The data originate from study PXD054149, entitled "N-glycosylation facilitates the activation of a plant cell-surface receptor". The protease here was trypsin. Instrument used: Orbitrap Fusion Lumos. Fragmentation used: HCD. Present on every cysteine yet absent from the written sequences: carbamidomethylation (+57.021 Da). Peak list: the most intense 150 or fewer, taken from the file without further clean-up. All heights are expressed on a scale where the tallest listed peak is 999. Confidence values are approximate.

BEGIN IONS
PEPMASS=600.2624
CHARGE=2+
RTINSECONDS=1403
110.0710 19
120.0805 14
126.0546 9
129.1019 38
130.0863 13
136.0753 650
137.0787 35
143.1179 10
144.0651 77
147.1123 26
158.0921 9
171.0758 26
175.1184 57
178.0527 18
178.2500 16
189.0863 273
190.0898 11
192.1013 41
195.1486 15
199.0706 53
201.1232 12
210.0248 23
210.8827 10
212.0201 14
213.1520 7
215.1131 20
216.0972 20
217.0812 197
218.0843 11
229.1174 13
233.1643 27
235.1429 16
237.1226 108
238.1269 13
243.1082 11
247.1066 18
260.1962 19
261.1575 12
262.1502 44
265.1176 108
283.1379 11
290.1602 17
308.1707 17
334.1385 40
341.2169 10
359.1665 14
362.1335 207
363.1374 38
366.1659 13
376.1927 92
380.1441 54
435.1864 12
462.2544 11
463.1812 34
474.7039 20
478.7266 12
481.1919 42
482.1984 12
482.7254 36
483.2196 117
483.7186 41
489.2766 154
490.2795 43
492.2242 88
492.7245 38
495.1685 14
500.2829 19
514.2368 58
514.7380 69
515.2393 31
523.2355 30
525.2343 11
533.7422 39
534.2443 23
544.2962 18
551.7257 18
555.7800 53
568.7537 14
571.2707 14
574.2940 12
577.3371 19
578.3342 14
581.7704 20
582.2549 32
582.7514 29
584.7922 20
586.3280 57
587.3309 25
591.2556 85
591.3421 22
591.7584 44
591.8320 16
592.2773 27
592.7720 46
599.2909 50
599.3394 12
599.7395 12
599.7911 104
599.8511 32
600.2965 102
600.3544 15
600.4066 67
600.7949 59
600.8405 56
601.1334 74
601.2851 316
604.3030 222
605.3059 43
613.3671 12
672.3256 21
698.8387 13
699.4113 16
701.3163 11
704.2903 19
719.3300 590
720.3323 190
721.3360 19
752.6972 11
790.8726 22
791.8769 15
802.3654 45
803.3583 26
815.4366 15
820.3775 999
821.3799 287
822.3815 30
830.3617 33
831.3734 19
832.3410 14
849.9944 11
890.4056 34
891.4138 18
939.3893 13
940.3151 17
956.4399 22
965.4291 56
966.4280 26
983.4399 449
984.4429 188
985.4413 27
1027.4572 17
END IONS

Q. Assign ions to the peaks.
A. 175.12 y1 +R; 262.15 y2 +S; 376.19 y3 +N; 489.28 y4 +L; 604.30 y5 +D; 719.33 y6 +D; 820.38 y7 +T; 983.44 y8 +Y; 492.22 y8++; 217.08 b2 +DT; 380.14 b3 +Y; 481.19 b4 +T; 158.09 y1-NH3; 359.17 y3-NH3; 701.32 y6-H2O; 802.37 y7-H2O; 803.36 y7-NH3; 965.43 y8-H2O; 483.22 y8-H2O++; 533.74 y9-H2O++; 199.07 b2-H2O; 362.13 b3-H2O; 463.18 b4-H2O; 189.09 a2; 591.26 prec-H2O++; 201.12 internal-DL-CO; 229.12 internal-DL; 237.12 internal-TY-CO; 247.11 internal-TY-H2O; 265.12 internal-TY; 366.17 internal-TYT; 495.17 internal-YTDD; 136.08 immonium Y; 137.08 immonium Y isotope; 190.09 a2 isotope; 218.08 b2 isotope; 238.13 internal-TY-CO isotope; 363.14 b3-H2O isotope; 482.20 b4 isotope; 483.72 y8-H2O++ isotope; 490.28 y4 isotope; 492.72 y8++ isotope; 534.24 y9-H2O++ isotope; 591.76 prec-H2O++ isotope; 605.31 y5 isotope; 720.33 y6 isotope; 721.34 y6 2nd isotope; 821.38 y7 isotope; 822.38 y7 2nd isotope; 966.43 y8-H2O isotope; 984.44 y8 isotope; 985.44 y8 2nd isotope

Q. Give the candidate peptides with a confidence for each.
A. DTYTDDLNSR - 99%